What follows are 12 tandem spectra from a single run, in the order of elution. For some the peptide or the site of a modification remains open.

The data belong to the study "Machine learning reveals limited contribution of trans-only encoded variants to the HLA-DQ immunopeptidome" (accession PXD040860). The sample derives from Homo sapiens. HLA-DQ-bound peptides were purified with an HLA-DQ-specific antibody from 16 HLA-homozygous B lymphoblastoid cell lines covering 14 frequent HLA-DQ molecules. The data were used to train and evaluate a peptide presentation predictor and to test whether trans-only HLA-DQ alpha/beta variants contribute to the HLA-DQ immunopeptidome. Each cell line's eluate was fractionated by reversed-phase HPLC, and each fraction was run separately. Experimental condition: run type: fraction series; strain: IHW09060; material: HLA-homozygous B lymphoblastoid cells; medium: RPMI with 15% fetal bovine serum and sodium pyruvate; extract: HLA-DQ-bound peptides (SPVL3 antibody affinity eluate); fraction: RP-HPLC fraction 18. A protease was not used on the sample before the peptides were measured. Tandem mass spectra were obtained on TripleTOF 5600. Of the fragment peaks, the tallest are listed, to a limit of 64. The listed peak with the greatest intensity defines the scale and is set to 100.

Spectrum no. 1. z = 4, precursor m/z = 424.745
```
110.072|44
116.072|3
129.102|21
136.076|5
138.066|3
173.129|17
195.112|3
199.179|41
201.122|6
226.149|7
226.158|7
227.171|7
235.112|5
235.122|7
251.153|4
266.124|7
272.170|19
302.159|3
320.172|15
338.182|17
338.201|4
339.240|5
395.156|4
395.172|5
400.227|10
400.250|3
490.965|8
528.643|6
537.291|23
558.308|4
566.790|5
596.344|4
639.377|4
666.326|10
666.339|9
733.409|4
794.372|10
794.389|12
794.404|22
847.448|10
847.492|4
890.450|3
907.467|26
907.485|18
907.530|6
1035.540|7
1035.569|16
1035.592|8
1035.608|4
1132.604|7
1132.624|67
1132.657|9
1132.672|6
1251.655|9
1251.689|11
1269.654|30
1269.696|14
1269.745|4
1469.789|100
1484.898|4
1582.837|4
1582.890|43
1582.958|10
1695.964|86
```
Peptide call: IISIHPKIQEHQPR (99%)
Formula: C76H126N24O20 | Explained intensity: 70% | Species: Homo sapiens | Measured neutral mass: 1694.951 Da
Ion assignments: imm H = 110.07, int. IS-CO = 173.13, a2 = 199.18, int. IS = 201.12, int. PK = 226.16, b2 = 227.17, int. HP = 235.12, int. IH = 251.15, int. HQ = 266.12, y2 = 272.17, int. SIH-H2O = 320.17, int. SIH = 338.18, int. PKI = 339.24, int. QEH = 395.17, y3 = 400.23, y4 = 537.29, y9-NH3 2+ = 558.31, int. PKIQE = 596.34, y5 = 666.33, y6 = 794.39, y7-NH3 = 890.45, y7 = 907.47, y8 = 1035.57, y9 = 1132.62, y10-H2O = 1251.66, y10 = 1269.70, y12 = 1469.79, y13 = 1582.89, p = 1695.96

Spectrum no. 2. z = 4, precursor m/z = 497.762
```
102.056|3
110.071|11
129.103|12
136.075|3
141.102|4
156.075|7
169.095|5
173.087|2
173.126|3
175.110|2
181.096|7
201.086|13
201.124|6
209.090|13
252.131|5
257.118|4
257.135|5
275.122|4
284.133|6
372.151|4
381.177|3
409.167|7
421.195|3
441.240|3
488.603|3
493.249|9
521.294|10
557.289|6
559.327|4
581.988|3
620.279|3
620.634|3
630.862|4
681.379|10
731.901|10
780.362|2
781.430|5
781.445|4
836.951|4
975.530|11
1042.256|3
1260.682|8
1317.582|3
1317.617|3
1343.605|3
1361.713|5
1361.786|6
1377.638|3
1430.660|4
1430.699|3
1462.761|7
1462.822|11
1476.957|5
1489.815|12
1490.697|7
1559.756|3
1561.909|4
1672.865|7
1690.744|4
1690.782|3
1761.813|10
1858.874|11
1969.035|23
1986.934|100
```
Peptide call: EPAEVTTTVLVRRDHHGA (90%)
Formula: C84H138N28O28 | Explained intensity: 27% | Species: Homo sapiens | Measured neutral mass: 1987.019 Da
Ion assignments: a1 = 102.06, imm H = 110.07, b2-H2O = 209.09, y3 = 284.13, b4-H2O = 409.17, y4 = 421.20, y16 4+ = 441.24, p-H2O 4+ = 493.25, y14 3+ = 521.29, y11 2+ = 630.86, y12 2+ = 681.38, y13 2+ = 731.90, y14 2+ = 781.43, y15-H2O 2+ = 836.95, y11 = 1260.68, y12 = 1361.71, y13 = 1462.76, y14 = 1561.91, y15-H2O = 1672.87

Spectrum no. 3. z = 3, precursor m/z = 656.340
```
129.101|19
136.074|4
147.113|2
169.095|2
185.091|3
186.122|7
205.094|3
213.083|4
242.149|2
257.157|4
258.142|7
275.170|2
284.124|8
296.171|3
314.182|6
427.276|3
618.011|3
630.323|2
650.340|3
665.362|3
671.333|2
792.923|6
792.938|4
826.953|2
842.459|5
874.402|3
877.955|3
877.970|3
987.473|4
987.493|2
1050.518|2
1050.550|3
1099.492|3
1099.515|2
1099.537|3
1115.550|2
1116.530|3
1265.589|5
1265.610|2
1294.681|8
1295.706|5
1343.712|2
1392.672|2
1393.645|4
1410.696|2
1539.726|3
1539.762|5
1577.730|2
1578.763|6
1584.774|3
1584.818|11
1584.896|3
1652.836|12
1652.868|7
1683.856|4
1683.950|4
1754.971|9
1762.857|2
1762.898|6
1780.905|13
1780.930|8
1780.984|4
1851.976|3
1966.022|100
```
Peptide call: DPAVIQHRPSRQYATLD (90%)
Formula: C85H135N27O27 | Explained intensity: 18% | Species: Homo sapiens | Measured neutral mass: 1965.998 Da
Ion assignments: imm Y = 136.07, a2 = 185.09, b2 = 213.08, b3 = 284.12, p-H2O 3+ = 650.34, y13 2+ = 792.92, y14 2+ = 842.46, y15 2+ = 877.97, y9 = 1050.52, y11 = 1343.71, y13 = 1584.82, y14 = 1683.86, y15 = 1754.97, y16 = 1851.98

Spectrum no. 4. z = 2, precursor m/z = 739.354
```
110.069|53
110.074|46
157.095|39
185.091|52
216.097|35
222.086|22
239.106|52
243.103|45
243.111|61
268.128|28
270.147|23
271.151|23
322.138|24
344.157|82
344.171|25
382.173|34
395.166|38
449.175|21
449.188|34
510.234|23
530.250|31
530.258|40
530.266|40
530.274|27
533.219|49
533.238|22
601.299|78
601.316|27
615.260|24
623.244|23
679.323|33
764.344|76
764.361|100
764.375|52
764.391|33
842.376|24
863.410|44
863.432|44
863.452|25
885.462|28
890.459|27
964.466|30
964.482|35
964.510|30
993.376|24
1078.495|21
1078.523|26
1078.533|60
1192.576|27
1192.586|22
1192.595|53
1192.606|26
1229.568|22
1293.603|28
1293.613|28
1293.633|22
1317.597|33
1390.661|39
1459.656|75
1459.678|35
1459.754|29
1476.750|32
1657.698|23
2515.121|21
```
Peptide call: SPTNNTVYASVTHS (99%)
Formula: C62H96N18O24 | Explained intensity: 34% | Species: Homo sapiens | Measured neutral mass: 1476.693 Da
Ion assignments: imm H = 110.07, a2 = 157.10, b2 = 185.09, y2 = 243.11, b3-H2O = 268.13, int. YAS = 322.14, y3 = 344.16, b4-H2O = 382.17, y5 = 530.26, y6 = 601.30, b6 = 615.26, y7 = 764.36, y8 = 863.43, y9 = 964.47, y10 = 1078.52, y11 = 1192.58, y12 = 1293.60, y13 = 1390.66

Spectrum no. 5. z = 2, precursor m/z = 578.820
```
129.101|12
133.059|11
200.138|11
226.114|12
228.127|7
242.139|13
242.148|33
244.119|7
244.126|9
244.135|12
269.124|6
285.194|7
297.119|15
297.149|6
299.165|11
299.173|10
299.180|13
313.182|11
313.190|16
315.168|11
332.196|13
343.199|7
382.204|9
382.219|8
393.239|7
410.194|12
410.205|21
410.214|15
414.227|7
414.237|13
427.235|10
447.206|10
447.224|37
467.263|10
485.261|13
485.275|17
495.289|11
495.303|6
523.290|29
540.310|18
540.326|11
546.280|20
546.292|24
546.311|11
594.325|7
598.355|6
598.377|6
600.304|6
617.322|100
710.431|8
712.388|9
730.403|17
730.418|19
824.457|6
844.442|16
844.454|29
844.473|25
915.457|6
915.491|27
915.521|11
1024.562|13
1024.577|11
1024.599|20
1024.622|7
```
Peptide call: GALANIAVDKAN (99%)
Formula: C49H85N15O17 | Explained intensity: 54% | Species: Homo sapiens | Measured neutral mass: 1155.625 Da
Ion assignments: y1 = 133.06, int. KA = 200.14, b3 = 242.15, int. DK = 244.13, a4 = 285.19, int. LAN = 299.17, b4 = 313.19, y3-NH3 = 315.17, y3 = 332.20, int. VDK = 343.20, b5-NH3 = 410.21, y8-NH3 2+ = 414.23, int. AVDK = 414.24, b5 = 427.24, y4 = 447.22, b6-NH3 = 523.29, b6 = 540.31, y5 = 546.29, b7-NH3 = 594.33, y6-NH3 = 600.30, y6 = 617.32, b8 = 710.43, y7-H2O = 712.39, y7 = 730.40, y8 = 844.45, y9 = 915.49, b11 = 1024.58

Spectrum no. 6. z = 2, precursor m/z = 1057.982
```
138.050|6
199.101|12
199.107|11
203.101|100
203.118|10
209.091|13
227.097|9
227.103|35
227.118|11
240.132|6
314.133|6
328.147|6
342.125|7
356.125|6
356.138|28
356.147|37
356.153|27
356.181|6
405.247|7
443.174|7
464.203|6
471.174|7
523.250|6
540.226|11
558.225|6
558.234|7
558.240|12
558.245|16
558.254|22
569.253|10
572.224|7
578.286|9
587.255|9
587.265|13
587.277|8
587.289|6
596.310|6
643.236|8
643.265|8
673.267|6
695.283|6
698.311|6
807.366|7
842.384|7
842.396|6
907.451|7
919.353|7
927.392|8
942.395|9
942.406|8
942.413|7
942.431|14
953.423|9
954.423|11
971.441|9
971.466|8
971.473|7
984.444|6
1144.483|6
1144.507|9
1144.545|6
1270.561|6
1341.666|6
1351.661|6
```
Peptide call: GLANGTVNDEPTTATDPEEPS (90%)
Formula: C86H135N23O39 | Explained intensity: 39% | Species: Homo sapiens | Measured neutral mass: 2113.949 Da
Ion assignments: y2 = 203.10, y3-H2O = 314.13, int. EPT = 328.15, int. DEP = 342.13, int. PEE = 356.15, b4 = 356.18, y4-H2O = 443.17, int. DPEE = 471.17, y5-H2O = 540.23, y5 = 558.24, int. PTTATD = 587.27, b7-NH3 = 596.31, y6 = 673.27, b9 = 842.40, b10-H2O = 953.42, b10-NH3 = 954.42, b10 = 971.44, y11 = 1144.51, b13 = 1270.56, b14 = 1341.67

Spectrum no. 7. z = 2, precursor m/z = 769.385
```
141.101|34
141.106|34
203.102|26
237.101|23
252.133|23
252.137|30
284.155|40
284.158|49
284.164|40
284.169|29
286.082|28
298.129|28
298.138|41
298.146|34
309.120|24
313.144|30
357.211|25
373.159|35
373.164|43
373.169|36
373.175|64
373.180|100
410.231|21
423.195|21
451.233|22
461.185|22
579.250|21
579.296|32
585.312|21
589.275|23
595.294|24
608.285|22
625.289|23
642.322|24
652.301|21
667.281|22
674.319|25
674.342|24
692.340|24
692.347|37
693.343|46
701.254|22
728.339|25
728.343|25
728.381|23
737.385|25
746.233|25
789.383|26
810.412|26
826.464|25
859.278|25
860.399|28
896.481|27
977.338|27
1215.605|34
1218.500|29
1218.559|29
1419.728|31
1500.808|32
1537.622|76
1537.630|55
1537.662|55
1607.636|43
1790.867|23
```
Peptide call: NPNTTSLPAPATPAEG (60%)
Measured neutral mass: 1536.755 Da
Ion assignments: a3 = 298.15, b3-NH3 = 309.12, y4 = 373.17, y7 = 642.32, b7 = 728.34, y9 = 810.41, b9 = 896.48

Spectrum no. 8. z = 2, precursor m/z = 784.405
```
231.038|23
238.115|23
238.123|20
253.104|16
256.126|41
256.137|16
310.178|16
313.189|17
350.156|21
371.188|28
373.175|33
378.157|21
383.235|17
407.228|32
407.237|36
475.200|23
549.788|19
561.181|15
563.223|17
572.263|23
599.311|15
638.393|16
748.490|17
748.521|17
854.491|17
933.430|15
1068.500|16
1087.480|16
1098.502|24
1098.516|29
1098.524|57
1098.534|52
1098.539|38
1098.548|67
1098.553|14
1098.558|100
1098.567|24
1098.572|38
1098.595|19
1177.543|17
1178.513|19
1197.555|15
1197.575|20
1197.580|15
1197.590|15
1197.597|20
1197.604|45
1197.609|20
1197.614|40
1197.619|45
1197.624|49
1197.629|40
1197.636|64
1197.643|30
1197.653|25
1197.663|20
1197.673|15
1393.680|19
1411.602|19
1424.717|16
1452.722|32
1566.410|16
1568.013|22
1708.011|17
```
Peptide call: SPVVVRTDEDVPSAP (90%)
Formula: C67H110N18O25 | Explained intensity: 16% | Species: Homo sapiens | Measured neutral mass: 1566.795 Da
Ion assignments: y3-H2O = 256.13, y4 = 371.19, b4 = 383.24, b10 2+ = 549.79, b11 2+ = 599.31, b6 = 638.39, b8 = 854.49, y10-H2O = 1068.50, b10 = 1098.54, b11 = 1197.61, a14 = 1424.72, b14 = 1452.72

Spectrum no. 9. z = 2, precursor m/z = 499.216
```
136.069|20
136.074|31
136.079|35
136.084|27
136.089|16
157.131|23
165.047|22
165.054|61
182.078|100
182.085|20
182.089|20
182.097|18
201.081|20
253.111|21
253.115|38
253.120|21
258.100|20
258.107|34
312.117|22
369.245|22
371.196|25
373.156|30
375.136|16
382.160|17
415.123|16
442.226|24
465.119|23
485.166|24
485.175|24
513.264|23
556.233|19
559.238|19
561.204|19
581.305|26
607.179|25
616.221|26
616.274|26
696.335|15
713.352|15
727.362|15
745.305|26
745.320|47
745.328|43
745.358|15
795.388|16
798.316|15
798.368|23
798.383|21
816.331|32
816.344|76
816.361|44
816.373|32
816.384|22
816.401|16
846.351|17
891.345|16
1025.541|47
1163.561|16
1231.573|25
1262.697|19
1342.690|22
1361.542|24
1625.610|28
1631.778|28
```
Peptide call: ALQEACEAY (99%)
Formula: C42H64N10O16S | Explained intensity: 26% | Species: Homo sapiens | Measured neutral mass: 996.417 Da
Ion assignments: imm Y = 136.07, a2 = 157.13, y1 = 182.08, y2 = 253.12, int. LQE = 371.20, int. ACEA = 375.14, y3 = 382.16, b4 = 442.23, y4 = 485.17, b5 = 513.26, b6 = 616.27, b7 = 745.32, b8-H2O = 798.37, b8 = 816.36

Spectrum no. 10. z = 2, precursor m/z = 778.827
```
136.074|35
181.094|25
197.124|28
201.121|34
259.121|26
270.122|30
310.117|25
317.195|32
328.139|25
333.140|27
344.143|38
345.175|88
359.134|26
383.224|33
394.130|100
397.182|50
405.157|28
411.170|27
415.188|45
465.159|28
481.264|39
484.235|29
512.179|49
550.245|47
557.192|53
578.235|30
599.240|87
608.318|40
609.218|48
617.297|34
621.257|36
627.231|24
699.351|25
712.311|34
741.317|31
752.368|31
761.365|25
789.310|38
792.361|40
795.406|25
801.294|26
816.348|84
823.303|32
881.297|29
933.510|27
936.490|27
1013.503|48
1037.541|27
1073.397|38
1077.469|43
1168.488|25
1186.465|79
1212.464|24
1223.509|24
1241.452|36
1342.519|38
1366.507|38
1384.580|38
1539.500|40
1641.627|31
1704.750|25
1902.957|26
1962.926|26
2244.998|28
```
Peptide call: YDDIAYSEDNPTPG (90%)
Formula: C67H93N15O28 | Explained intensity: 14% | Species: Homo sapiens | Measured neutral mass: 1555.639 Da
Ion assignments: b3 = 394.13, b6 = 741.32, y8 = 816.35, b10 = 1186.47, b12 = 1384.58

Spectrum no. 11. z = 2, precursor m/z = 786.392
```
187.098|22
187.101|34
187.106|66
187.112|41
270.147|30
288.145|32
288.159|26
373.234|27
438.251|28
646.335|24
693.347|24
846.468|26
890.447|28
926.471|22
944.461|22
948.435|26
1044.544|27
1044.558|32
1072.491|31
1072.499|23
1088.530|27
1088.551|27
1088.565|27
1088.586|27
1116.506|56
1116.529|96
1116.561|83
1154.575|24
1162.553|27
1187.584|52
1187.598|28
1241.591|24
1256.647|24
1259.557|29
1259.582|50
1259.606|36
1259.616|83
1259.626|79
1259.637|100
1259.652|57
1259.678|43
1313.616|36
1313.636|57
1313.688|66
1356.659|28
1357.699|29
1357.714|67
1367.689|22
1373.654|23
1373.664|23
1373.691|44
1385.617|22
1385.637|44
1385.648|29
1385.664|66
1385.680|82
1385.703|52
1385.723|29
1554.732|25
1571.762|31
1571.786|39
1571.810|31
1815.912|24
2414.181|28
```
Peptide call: QSPPPAPEPTQGPTPA (90%)
Formula: C69H106N18O24 | Explained intensity: 18% | Species: Homo sapiens | Measured neutral mass: 1570.769 Da
Ion assignments: y2 = 187.11, y3-H2O = 270.15, y3 = 288.16, y12 = 1162.55, b12 = 1187.58, y13-H2O = 1241.59, y13 = 1259.63, y14 = 1356.66, b14-H2O = 1367.69, b14 = 1385.66, p = 1571.76

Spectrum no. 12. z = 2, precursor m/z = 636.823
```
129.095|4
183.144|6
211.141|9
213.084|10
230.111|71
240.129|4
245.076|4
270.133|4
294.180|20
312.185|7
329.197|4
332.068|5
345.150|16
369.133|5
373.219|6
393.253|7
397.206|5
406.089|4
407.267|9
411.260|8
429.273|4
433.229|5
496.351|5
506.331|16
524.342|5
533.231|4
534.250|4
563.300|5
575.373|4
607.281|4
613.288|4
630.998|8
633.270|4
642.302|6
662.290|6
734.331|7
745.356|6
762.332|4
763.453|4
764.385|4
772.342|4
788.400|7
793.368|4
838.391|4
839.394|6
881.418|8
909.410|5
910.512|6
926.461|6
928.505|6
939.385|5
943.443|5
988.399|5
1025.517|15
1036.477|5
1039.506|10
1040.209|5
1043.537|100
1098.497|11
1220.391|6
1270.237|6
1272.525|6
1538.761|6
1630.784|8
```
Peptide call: VPITISTSEDPN (90%)
Formula: C54H89N13O22 | Explained intensity: 49% | Species: Homo sapiens | Measured neutral mass: 1271.631 Da
Ion assignments: int. PI = 211.14, y2-NH3 = 213.08, y2 = 230.11, int. ED = 245.08, y3 = 345.15, b4-H2O = 393.25, b4 = 411.26, a5 = 496.35, b5-H2O = 506.33, b5 = 524.34, b9-H2O = 910.51, b9 = 928.51, b10-H2O = 1025.52, b10 = 1043.54